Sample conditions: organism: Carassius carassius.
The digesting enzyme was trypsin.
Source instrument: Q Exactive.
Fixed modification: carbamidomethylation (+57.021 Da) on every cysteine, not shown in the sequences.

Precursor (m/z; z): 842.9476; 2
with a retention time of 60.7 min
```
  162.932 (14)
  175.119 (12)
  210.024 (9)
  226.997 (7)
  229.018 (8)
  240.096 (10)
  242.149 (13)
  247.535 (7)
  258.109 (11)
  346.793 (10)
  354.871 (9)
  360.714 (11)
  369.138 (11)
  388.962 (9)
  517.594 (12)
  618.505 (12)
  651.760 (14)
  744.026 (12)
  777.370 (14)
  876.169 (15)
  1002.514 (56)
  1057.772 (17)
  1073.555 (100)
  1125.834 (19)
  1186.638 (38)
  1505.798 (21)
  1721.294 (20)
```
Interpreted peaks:
175.12 y1 +R
1002.51 y9
1073.56 y10 +A
1186.64 y11 +I
242.15 b2 +IQ
240.10 int(QE-H2O)
258.11 int(QE)
Proposed peptide: IQQEIATTNPLVSDR, high, 90%
PTMs: none
Elemental formula: C71H121N21O26
Precursor mass error: +0.9 ppm
Share of listed intensity explained: 49%
Backbone bonds with an ion: 5 of 14
Measured neutral mass: 1683.881 Da